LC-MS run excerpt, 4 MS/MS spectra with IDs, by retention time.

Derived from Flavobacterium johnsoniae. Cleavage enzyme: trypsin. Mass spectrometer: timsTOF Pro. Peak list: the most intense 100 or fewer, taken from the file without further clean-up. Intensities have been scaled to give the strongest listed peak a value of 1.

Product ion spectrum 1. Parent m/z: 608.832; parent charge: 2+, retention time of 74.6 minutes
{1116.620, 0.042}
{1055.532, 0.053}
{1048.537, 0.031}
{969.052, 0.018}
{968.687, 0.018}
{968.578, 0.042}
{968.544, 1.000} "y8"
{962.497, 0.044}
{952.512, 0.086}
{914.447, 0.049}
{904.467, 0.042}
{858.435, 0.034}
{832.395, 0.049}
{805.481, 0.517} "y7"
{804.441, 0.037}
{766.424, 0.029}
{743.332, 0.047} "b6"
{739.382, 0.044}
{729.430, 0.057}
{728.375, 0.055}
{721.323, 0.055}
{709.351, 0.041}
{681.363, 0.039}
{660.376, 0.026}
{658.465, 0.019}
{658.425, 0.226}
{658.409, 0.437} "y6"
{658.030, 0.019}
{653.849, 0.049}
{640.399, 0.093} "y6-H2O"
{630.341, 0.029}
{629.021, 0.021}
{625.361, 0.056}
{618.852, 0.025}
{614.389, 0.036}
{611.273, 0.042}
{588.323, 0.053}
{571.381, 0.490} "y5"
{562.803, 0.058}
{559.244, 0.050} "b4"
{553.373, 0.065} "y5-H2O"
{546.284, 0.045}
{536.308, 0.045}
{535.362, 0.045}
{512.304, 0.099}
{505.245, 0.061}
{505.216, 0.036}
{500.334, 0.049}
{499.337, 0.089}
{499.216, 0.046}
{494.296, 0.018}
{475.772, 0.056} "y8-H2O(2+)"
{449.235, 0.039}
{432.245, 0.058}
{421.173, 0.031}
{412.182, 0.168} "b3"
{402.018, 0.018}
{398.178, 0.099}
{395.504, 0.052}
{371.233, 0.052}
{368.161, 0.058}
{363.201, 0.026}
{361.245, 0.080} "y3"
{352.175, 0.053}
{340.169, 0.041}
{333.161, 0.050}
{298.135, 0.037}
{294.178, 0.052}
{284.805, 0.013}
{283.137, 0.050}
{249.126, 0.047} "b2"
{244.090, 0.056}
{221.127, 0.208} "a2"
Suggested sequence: TFYFSPITLK
Assignment confidence: 99%

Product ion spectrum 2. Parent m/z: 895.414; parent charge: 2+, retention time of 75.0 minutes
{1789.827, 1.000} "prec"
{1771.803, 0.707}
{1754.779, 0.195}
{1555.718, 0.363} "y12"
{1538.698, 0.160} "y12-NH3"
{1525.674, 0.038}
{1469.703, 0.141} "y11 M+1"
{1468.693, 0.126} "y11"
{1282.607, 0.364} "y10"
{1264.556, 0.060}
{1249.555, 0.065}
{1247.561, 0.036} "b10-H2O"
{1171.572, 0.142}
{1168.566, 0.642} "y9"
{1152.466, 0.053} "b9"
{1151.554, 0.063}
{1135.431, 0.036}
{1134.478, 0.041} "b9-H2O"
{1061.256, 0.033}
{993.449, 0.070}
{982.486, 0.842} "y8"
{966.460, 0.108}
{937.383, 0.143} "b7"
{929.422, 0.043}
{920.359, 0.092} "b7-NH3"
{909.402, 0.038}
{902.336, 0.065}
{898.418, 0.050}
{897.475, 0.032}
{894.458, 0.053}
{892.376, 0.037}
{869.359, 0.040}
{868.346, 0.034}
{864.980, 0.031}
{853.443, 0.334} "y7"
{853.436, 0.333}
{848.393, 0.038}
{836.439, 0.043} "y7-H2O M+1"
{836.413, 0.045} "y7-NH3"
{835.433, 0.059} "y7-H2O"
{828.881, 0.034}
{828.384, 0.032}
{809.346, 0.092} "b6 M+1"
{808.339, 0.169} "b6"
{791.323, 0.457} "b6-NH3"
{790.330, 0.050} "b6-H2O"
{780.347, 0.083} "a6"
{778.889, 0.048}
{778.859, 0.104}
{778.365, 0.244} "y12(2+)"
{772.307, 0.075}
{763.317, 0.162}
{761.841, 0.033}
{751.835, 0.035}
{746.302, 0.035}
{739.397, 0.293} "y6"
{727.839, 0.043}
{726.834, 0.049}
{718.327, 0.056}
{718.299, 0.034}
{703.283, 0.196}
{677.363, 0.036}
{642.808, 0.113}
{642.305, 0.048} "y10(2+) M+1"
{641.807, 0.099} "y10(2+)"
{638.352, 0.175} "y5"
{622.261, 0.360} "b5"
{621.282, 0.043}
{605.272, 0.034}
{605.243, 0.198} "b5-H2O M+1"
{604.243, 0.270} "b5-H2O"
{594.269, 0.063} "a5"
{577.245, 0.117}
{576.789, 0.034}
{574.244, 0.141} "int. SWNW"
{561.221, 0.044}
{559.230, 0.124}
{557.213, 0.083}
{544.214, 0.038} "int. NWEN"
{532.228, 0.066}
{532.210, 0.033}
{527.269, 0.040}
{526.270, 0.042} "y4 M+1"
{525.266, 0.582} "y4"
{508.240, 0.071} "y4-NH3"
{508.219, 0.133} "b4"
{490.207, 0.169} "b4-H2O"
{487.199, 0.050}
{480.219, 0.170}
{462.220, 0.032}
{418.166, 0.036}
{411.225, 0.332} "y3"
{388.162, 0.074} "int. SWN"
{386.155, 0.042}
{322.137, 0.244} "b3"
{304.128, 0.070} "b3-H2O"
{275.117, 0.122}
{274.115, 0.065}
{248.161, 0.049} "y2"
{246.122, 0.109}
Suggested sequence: SFSWNWENTLNYTK
Assignment confidence: 99%

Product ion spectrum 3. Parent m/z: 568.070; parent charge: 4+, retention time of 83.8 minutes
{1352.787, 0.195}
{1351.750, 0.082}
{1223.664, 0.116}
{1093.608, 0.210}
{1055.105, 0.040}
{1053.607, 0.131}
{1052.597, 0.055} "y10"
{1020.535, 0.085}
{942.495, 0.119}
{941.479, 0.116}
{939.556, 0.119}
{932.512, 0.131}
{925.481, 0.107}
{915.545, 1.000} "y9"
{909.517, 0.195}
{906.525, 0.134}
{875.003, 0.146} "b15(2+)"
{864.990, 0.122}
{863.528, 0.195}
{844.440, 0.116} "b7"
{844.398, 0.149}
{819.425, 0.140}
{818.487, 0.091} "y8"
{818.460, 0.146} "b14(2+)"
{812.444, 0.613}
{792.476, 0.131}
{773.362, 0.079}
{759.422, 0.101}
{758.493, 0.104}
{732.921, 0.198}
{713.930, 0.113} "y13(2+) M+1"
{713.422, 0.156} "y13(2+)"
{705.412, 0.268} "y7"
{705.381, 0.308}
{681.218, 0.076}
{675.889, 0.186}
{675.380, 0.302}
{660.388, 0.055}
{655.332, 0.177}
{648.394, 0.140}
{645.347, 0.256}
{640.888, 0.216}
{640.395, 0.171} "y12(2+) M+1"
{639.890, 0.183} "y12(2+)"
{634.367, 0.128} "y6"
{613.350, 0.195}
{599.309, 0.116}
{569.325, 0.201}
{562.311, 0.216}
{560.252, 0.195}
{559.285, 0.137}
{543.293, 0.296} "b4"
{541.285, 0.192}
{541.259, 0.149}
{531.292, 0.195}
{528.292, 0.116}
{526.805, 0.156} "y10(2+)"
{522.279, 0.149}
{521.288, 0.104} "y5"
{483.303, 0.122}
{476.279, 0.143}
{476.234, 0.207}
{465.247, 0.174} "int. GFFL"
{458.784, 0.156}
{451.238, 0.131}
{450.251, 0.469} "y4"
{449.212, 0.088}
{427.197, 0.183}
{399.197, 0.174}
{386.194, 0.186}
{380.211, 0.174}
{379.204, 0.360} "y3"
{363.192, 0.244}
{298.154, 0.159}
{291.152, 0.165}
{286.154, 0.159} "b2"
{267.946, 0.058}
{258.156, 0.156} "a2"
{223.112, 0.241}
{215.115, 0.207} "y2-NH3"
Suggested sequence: VWKEPGFFLLHPLAIAAFGR
Assignment confidence: 99%

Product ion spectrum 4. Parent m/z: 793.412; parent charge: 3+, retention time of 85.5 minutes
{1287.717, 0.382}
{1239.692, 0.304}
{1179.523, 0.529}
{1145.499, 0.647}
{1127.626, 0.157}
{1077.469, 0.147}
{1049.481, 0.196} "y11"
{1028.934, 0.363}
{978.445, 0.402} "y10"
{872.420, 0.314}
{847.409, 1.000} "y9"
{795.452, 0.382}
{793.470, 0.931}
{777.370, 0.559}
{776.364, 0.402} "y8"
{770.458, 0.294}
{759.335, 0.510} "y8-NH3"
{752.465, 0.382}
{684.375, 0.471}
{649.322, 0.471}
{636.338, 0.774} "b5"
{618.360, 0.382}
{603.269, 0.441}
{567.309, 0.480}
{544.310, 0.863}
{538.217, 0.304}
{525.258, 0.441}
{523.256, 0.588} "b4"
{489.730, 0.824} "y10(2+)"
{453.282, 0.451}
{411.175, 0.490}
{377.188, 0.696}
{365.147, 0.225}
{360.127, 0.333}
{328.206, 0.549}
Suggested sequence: IFDFIPGAILIEAMAQC[Carbamidomethyl]GGAGVK
Assignment confidence: 90%